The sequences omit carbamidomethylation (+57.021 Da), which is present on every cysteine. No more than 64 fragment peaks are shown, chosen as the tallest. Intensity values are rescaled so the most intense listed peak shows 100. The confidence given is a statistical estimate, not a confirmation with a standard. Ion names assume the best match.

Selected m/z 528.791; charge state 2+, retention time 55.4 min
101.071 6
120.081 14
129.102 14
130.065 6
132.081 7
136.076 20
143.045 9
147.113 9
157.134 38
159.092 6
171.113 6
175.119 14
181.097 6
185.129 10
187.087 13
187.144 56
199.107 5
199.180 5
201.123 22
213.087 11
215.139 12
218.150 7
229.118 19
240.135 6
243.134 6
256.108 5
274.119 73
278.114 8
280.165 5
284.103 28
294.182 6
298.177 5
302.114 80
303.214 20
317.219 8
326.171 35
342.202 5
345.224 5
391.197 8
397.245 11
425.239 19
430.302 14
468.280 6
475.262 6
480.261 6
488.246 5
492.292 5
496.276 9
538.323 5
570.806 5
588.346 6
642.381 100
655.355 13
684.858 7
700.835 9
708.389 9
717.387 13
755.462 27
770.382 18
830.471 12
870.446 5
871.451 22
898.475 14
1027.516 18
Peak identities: 147.113 -> y1, 218.150 -> y2, 317.219 -> y3, 430.302 -> y4, 642.381 -> y6, 755.462 -> y7, 302.114 -> b2, 129.102 -> y1-H2O, 201.123 -> y2-NH3, 284.103 -> b2-H2O, 274.119 -> a2, 326.171 -> internal IPD, 425.239 -> internal PDLV, 496.276 -> internal PDLVA, 159.092 -> W immonium
Assignment: DWIPDLVAK (99%)
Elemental formula: C50H77N11O14 | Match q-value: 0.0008 | Measured neutral mass: 1055.567 Da | Residues the ladder does not order: D1-W2, P4-D5
Looks chimeric with: TLDLLEKDYFGLR, charge 3, m/z 528.29; its peaks: 175.119 -> y1, 215.139 -> b2, 345.224 -> y3, 492.292 -> y4, 655.355 -> y5, 770.382 -> y6, 898.475 -> y7, 1027.516 -> y8

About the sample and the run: Experimental condition: organism: Dichocoenia stokesii; material: coral nubbin (tissue with skeleton). Proteins were cut into peptides with trypsin. Instrument: Orbitrap Fusion Lumos.